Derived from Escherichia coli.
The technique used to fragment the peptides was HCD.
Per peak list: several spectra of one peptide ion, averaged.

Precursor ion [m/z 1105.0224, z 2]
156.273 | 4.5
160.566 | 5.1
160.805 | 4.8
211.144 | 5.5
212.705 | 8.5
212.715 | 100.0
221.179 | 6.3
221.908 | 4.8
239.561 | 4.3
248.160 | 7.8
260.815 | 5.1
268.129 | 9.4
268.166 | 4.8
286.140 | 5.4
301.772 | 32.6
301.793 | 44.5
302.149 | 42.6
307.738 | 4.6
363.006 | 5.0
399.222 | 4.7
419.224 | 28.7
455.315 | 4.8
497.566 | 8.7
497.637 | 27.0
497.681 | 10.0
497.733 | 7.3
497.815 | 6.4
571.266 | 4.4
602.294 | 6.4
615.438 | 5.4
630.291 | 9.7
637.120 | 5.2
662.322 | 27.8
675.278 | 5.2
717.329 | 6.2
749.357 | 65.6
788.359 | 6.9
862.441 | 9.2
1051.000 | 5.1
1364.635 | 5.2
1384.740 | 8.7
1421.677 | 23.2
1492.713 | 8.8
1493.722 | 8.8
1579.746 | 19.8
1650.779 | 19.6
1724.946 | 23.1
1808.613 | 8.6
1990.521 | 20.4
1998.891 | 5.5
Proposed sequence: LPTSC(cam)ASAGTQC(cam)LISGWGNTK
Certainty: high, 99%
Mods: carbamidomethylation on C5 and carbamidomethylation on C12
Chemical formula: C92H149N27O32S2
Intensity explained: 39%
Bonds covered: 11 of 20
Stretches of unproven order: L1-P2, T3-S4, G9-L13, G16-W17, G18-N19, T20-K21
Fragment annotation: 211.144 b2+ | 248.160 y2+ | 268.129 PTS-H2O internal | 286.140 PTS internal | 399.222 b4+ | 419.224 y4+ | 602.294 a6+ | 630.291 b6+ | 662.322 y6+ | 717.329 b7+ | 749.357 y7+ | 788.359 b8+ | 862.441 y8+ | 1421.677 y13+ | 1492.713 y14+ | 1493.722 y14+ isotope | 1579.746 y15+ | 1650.779 y16+ | 1998.891 y19+